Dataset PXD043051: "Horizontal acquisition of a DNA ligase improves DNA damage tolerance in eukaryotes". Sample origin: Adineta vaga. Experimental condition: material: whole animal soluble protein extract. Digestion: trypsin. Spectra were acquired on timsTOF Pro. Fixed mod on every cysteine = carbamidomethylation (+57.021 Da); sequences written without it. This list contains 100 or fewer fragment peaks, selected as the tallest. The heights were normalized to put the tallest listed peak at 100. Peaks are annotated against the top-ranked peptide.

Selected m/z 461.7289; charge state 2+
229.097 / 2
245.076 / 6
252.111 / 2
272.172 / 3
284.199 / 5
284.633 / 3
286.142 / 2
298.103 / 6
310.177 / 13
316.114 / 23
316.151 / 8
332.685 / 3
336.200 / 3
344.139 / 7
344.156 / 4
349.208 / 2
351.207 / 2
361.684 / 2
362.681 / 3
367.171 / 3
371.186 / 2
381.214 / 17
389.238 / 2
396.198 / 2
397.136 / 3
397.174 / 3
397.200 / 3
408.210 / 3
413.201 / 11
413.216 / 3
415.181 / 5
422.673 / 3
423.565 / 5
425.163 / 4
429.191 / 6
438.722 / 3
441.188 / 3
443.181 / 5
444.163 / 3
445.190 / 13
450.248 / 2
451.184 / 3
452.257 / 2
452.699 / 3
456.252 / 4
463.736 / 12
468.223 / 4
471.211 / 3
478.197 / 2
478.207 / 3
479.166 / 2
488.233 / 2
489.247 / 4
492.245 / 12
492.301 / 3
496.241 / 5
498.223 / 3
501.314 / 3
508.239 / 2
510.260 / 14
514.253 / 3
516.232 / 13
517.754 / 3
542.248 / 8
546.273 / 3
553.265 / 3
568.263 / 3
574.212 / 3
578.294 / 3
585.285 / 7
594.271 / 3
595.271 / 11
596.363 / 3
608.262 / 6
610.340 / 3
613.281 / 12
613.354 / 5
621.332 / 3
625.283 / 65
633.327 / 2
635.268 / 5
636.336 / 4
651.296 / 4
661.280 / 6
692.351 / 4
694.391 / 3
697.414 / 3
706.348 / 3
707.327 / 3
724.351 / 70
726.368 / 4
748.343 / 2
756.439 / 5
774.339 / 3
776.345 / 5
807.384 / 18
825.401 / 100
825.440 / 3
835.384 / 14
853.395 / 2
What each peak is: y2 (310.177) | y3 (381.214) | y4 (510.260) | y5 (625.283) | y6 (724.351) | y6^2 (362.681) | y7 (825.401) | b4 (413.201) | b5 (542.248) | b6 (613.281) | b7 (776.345) | y4-18 (492.245) | y5-17 (608.262) | y6-18 (706.348) | y6-17 (707.327) | y7-18 (807.384) | b6-18 (595.271) | a5 (514.253) | a6 (585.285) | int. DE (245.076) | int. DEA-18 (298.103) | int. DEA (316.114) | int. TVD (316.151) | int. VDEA (415.181)
Assignment: PTVDEAYK, probability 99%
Formula: C41H63N9O15 | Theoretical neutral mass: 921.4444 Da | Mass error: -1.2 ppm | Intensity explained: 60% | Backbone bonds with an ion: 7 of 7 | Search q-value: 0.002 | Stretches of unproven order: none